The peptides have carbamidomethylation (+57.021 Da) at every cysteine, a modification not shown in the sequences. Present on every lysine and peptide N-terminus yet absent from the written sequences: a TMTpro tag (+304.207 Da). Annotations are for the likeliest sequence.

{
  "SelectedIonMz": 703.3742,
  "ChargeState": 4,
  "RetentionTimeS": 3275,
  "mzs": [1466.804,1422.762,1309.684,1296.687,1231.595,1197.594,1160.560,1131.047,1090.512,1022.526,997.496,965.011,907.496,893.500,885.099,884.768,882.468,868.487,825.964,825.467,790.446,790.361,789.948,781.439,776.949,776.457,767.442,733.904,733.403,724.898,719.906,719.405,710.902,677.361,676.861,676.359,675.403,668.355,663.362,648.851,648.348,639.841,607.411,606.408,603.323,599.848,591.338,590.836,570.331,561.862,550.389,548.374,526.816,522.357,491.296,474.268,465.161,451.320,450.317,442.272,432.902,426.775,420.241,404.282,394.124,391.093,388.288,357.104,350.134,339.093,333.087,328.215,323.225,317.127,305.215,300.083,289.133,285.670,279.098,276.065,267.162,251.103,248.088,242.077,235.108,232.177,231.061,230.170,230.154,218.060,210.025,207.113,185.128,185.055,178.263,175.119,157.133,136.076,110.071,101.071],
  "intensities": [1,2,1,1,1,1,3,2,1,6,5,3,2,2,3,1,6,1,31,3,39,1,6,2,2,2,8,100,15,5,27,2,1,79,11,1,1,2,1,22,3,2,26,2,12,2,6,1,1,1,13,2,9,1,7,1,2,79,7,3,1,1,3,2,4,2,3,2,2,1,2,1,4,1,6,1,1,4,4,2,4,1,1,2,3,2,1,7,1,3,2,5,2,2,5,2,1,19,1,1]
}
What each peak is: 451.320 [y(1) +K], 550.389 [y(2) +V], 607.411 [y(3) +G], 767.442 [y(4) +C], 882.468 [y(5) +D], 997.496 [y(6) +D], 1160.560 [y(7) +Y], 1231.595 [y(8) +A], 420.241 [b(1) +D], 426.775 [b(2)++ +K], 491.296 [b(3)++ +E], 526.816 [b(4)++ +A], 591.338 [b(5)++ +E], 1296.687 [b(6) +D], 648.851 [b(6)++], 677.361 [b(7)++ +G], 1466.804 [b(8) +I], 733.904 [b(8)++], 790.446 [b(9)++ +I], 825.964 [b(10)++ +A], 907.496 [b(11)++ +Y], 965.011 [b(12)++ +D], 1022.526 [b(13)++ +D], 1131.047 [b(15)++ +CG], 639.841 [b(6)-H2O++], 668.355 [b(7)-H2O++], 724.898 [b(8)-H2O++], 781.439 [b(9)-H2O++], 157.133 [int. IA-CO], 185.128 [int. IA], 207.113 [int. AY-CO], 218.060 [int. CG], 231.061 [int. DD], 235.108 [int. AY], 251.103 [int. YD-CO], 276.065 [int. DC], 279.098 [int. YD], 317.127 [int. CGV], 333.087 [int. DCG], 350.134 [int. AYD], 391.093 [int. DDC], 394.124 [int. YDD], 465.161 [int. AYDD], 136.076 [imm. Y], 305.215 [intact tag]
Putative IDs:
* DKEAEDGIIAYDDCGVK, probability 0.99
Elemental formula: C103[13C]21H199N23[15N]6O41S; Monoisotopic mass: 2809.4626 Da; Bond coverage: 16 of 16; Protein's organism: Mus musculus; Observed mass: 2809.468 Da

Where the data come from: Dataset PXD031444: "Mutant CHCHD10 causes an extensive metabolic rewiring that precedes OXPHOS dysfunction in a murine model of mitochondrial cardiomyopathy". Species sampled: Mus musculus. Sample details: material: heart. Digestion protease: trypsin. Fragmentation: HCD; instrument: Orbitrap Fusion Lumos.